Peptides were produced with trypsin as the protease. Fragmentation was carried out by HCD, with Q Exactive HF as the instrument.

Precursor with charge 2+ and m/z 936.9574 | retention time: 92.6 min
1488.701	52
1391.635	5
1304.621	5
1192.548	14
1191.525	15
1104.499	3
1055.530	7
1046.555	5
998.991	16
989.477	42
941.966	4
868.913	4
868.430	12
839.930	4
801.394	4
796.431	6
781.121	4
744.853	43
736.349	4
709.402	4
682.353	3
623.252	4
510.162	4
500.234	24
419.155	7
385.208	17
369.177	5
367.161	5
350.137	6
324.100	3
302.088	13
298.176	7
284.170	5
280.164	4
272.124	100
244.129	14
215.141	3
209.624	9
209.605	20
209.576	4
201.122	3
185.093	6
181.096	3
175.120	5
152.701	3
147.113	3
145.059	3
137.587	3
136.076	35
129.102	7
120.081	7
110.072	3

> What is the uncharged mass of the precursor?
With 1.00728 as the proton mass, (m/z − 1.00728) × 2 = 1871.900 Da.

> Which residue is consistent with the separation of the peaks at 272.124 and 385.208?
Measured gap 113.084 versus residue mass 113.084: a match to leucine or isoleucine (L/I).

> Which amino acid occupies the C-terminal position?
Arginine (R)

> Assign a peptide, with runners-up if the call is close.
* DGVIPSLSDPDC[Carbamidomethyl]SELLR - 99%

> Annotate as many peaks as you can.
145.059: a2
175.120: y1
185.093: internal PS
201.122: internal SL
244.129: a3
272.124: b3
280.164: internal IPS-H2O
298.176: internal IPS
385.208: b4
500.234: internal PSLSD
736.349: y13-NH3²⁺
744.853: y13²⁺
801.394: y14²⁺
989.477: y8
1104.499: y9
1191.525: y10
1304.621: y11
1391.635: y12
1488.701: y13

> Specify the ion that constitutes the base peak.
At m/z 272.124 the ion is b3, which denotes the first 3 residues (DGV), charge 1+.